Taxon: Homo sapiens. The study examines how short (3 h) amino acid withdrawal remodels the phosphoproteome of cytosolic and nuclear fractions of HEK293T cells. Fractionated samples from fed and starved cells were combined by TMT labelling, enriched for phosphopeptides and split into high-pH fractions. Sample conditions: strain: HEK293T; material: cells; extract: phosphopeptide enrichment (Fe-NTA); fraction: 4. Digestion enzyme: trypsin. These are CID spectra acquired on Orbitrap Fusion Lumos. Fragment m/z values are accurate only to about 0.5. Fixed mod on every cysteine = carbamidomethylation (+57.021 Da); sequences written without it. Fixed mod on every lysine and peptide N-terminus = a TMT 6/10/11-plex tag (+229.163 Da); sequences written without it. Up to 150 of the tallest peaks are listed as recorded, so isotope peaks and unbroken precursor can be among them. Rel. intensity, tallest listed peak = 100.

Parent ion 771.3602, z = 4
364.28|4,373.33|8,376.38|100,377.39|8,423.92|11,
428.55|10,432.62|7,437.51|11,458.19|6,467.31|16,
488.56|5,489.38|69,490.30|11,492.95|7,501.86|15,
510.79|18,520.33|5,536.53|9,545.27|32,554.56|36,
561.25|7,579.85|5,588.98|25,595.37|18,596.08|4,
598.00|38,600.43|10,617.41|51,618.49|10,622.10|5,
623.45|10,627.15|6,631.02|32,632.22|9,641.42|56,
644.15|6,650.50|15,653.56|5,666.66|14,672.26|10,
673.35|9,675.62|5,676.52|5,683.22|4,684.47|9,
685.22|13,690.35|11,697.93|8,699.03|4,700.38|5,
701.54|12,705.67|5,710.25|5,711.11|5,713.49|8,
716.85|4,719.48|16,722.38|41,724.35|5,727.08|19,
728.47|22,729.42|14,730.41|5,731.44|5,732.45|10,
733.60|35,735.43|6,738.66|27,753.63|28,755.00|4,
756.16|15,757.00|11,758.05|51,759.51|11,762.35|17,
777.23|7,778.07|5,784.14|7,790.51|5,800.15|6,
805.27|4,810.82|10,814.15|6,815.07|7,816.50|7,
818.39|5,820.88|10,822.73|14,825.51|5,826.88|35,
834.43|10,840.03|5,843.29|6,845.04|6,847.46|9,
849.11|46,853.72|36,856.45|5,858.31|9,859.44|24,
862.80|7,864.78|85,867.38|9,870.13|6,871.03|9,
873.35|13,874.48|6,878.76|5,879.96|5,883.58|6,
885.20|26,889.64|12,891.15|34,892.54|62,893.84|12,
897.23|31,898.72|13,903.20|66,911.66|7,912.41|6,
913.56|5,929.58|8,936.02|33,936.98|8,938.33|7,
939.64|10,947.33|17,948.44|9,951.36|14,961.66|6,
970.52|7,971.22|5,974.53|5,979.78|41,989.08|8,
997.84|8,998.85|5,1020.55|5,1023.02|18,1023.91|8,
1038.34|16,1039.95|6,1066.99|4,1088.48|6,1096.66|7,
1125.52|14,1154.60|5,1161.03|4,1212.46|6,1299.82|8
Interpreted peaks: y1 (376.38), y2 (489.38), b16-H2O^2 (903.20), y14^2 (892.54), y3 (617.41), y13^2 (849.11), y16^2 (979.78), y15^2 (936.02), y9^2 (631.02), b13-H3PO4^2 or y4-NH3 (728.47), y17^2 (1023.02), b8 (1038.34), b9 (1125.52), y10^2 (666.66), b7 (951.36), b17-H3PO4^2 (898.72), y2 isotope (490.30), y5^2 (437.51), b4 (690.35), y3-NH3 (600.43), y3 isotope (618.49), y1 isotope (377.39), b3 (561.25)
Potential peptides:
1. MAEESSSSSSSSS(ph)PTAATSQQQQLK - 0.45
2. MAEESSSSSSSSSPT(ph)AATSQQQQLK - 0.15
3. MAEESSSSSSSS(ph)SPTAATSQQQQLK - 0.10
4. MAEESSSSSSS(ph)SSPTAATSQQQQLK - 0.10
5. something else - 0.20